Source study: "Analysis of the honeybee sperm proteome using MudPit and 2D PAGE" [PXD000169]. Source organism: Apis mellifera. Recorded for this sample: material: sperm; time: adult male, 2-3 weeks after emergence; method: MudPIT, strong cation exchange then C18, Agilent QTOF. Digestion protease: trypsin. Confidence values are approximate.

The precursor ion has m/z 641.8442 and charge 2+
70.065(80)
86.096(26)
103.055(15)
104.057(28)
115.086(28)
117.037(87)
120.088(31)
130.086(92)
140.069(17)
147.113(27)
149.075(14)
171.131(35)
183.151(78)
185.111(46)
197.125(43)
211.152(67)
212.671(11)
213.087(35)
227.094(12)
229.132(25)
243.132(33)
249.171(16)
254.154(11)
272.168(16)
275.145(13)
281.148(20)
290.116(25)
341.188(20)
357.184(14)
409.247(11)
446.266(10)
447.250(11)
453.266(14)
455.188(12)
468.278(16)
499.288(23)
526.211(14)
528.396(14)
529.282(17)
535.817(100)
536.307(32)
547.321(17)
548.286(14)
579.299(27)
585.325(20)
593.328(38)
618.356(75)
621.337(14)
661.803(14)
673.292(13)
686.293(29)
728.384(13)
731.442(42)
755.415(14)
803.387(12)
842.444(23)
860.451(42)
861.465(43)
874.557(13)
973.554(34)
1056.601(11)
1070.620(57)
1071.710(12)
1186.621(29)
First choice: PDPLELATGLEK
Chance of being right: 0.99
Molecular formula: C57H95N13O20 | Theoretical neutral mass: 1281.6816 Da | Explained intensity: 37% | Protein: Cytochrome c oxidase subunit 5B, mitochondrial (552610, A0A7M7R8Y5) | Location: 31-42 | Taxon: Apis mellifera | Precursor neutral mass: 1281.674 Da | Cleavage: one end was not made by the enzyme | Residues the ladder does not order: L4-E5, G9-E11
What each peak is:
| m/z | ion |
|---|---|
| 147.11 | y1 +K |
| 446.27 | y4 +GLE |
| 547.32 | y5 +T |
| 618.36 | y6 +A |
| 731.44 | y7 +L |
| 973.55 | y9 +LE |
| 1070.62 | y10 +P |
| 535.82 | y10(2+) |
| 593.33 | y11(2+) +D |
| 213.09 | b2 +PD |
| 130.09 | y1-NH3 |
| 842.44 | y8-H2O |
| 254.15 | int(TGL-H2O) |
| 272.17 | int(TGL) |
| 70.07 | imm. P |
| 86.10 | imm. L/I |